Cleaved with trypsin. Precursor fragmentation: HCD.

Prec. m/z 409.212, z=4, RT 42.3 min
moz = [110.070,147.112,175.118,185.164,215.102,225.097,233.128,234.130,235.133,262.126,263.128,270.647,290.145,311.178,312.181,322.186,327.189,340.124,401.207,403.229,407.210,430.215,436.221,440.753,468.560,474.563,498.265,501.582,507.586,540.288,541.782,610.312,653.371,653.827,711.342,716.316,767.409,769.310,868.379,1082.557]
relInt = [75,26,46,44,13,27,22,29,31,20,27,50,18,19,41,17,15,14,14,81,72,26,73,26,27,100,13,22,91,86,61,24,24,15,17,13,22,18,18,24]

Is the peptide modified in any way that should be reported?
Nope.

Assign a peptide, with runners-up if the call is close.
IVDSHSDLNLHIDR (secure, 99%)

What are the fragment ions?
110.070 = immonium H, 175.118 = y1, 185.164 = a2, 215.102 = VD internal, 225.097 = SH internal, 270.647 = y4++, 290.145 = y2, 327.189 = y5++, 340.124 = DSH internal, 403.229 = y3, 407.210 = y10+++, 436.221 = y11+++, 440.753 = y7++, 474.563 = y12+++, 498.265 = y8++, 507.586 = y13+++, 540.288 = y4, 541.782 = y9++, 610.312 = y10++, 653.371 = y5, 653.827 = y11++, 711.342 = y12++, 767.409 = y6, 1082.557 = y9

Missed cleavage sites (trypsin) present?
None were missed.